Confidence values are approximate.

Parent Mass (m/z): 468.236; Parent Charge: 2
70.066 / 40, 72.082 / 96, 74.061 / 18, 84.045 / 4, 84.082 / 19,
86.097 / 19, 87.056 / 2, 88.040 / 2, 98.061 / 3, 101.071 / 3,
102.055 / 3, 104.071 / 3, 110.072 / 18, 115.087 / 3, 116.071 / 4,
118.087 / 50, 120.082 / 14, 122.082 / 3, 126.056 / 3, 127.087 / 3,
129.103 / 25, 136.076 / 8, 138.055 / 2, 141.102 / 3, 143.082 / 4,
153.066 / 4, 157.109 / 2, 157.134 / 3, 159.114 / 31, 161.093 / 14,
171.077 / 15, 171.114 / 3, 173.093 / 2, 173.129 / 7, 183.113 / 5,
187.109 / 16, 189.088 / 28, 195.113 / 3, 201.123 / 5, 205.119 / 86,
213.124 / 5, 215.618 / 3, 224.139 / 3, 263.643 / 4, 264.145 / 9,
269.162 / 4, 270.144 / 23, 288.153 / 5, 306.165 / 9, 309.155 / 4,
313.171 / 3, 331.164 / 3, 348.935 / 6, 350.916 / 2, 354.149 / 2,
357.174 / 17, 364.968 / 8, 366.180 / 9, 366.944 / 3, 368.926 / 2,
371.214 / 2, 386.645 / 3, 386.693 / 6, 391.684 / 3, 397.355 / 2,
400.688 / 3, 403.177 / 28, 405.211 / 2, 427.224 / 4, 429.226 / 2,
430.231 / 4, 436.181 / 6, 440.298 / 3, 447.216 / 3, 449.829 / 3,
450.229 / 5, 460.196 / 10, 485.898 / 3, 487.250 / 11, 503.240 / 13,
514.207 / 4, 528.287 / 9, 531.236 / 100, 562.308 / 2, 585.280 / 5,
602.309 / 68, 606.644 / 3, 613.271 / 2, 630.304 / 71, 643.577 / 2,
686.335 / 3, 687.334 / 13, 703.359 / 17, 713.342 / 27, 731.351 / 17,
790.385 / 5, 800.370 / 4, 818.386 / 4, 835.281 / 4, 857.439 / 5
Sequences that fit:
1. RMDGAVTSV (prob. 0.99)
Mods: none; Matched intensity: 64%; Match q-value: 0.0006; Source protein: Nuclear receptor coactivator 1 (NCOA1, Q15788); Species: Homo sapiens; Neutral mass: 934.457 Da; Order taken from the database: R1-M2
Peak identities: 72.082 = immonium V | 74.061 = immonium T | 88.040 = immonium D | 118.087 = y1 | 161.093 = int. TS-CO | 171.077 = int. TS-H2O | 171.114 = int. AV | 173.129 = int. VT-CO | 183.113 = int. VT-H2O | 187.109 = y2-H2O | 189.088 = int. TS | 201.123 = int. VT | 205.119 = y2 | 288.153 = b2 | 306.165 = y3 | 357.174 = b7-H2O²⁺ | 366.180 = b7²⁺ | 400.688 = b8-H2O²⁺ | 403.177 = b3 | 460.196 = b4 | 503.240 = a5 | 514.207 = b5-NH3 | 531.236 = b5 | 602.309 = a6 | 613.271 = b6-NH3 | 630.304 = b6 | 703.359 = a7 | 713.342 = b7-H2O | 731.351 = b7 | 790.385 = a8 | 800.370 = b8-H2O | 818.386 = b8

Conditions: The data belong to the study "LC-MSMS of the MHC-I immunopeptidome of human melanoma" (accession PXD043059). Sample origin: Homo sapiens. Recorded for this sample: extract: MHC class I immunoprecipitated peptides. No protease was added before measurement. What were the spectra measured on? orbitrap.